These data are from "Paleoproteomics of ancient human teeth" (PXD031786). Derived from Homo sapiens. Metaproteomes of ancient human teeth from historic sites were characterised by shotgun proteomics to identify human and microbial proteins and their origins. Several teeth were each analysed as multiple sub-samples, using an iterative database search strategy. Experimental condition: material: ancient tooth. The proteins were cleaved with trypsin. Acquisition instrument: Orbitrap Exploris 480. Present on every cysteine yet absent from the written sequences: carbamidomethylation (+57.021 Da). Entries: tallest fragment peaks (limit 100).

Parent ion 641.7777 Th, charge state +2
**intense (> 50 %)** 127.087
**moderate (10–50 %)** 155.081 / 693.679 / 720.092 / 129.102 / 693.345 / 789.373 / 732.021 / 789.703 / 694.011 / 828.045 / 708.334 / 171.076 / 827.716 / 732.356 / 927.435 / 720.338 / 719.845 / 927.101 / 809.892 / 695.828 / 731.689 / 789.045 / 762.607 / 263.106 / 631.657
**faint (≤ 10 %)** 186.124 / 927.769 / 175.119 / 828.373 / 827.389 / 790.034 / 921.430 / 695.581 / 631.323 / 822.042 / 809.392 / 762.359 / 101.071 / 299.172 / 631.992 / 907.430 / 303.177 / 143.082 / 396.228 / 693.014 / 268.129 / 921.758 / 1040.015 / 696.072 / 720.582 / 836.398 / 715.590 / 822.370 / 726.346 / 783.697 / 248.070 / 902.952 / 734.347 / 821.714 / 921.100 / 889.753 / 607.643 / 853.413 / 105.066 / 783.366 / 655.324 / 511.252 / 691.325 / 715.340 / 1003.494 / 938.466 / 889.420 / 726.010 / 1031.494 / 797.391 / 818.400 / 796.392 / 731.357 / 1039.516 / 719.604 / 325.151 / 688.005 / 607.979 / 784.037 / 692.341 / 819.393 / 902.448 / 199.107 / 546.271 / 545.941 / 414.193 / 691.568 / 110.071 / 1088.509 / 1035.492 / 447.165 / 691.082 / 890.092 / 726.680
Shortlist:
1. SCQAQPTTM(+31.99)AR: 0.40
Identified fragments:
708.334: y6
175.119: y1
101.071: imm Q
907.430: y8
836.398: y7
248.070: b2
889.420: y8-H2O
1035.492: y9
447.165: b4